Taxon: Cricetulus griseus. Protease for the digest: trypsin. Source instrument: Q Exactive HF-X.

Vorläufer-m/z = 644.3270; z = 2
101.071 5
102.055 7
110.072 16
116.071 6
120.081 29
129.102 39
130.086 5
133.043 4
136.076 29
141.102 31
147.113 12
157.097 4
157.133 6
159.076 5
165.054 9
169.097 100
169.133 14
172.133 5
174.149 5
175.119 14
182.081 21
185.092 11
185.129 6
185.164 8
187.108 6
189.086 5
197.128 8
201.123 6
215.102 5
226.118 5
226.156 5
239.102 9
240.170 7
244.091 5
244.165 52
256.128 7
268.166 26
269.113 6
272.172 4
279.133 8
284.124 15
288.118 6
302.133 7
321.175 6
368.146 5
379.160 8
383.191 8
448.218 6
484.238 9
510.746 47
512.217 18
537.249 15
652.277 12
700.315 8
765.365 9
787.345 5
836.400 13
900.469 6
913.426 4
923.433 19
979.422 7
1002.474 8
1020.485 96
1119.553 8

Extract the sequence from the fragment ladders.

The precursor appears at m/z 644.3270 with charge 2+; its neutral mass is 1286.639 Da.

y ladder (C-terminus first), start = water + proton (19.018):
y1 147.113: +128.095 = K
y3 321.175: +174.062 = a gap consistent with A + C, or S + S
y5 537.249: +216.074 = a gap consistent with C + L/I, or D + T, or E + S
y6 652.277: +115.028 = D
y7 765.365: +113.088 = L/I
y8 836.400: +71.035 = A
y9 923.433: +87.033 = S
y10 1020.485: +97.052 = P
y11 1119.553: +99.068 = V
Gap from the last y ion to MH+: 168.09 = a gap consistent with A + P

b series, read from the N-terminus, beginning at a proton (1.007):
b2 169.097: +168.090 = a gap consistent with A + P
b3 268.166: +99.069 = V

These steps get as far as [168.090 Da]VPSALD[216.074 Da][174.062 Da]K, leaving the gaps open. Mass does not tell L from I, so L stands for either.

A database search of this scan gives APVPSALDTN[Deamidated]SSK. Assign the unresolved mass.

168.090: AP, 168.090 by calculation
216.074: TN[Deamidated], 216.075 by calculation
174.062: SS, 174.064 by calculation
The whole peptide comes to 1286.635 Da, against 1286.639 measured.

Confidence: 0.95
Marked peaks: y1-18 129.10, y1-17 130.09, a2 141.10, y1 147.11, int PS-28 157.10, int AL-28 157.13, int SA 159.08, b2 169.10, int PV-28 169.13, int PS 185.09, int AL 185.13, int PV 197.13, a3 240.17, int PSA 256.13, b3 268.17, y3 321.18, int PSALD 484.24, y10^2 510.75, y5 537.25, y6 652.28, y7 765.37, y8 836.40, y9 923.43, y10-18 1002.47, y10 1020.49, y11 1119.55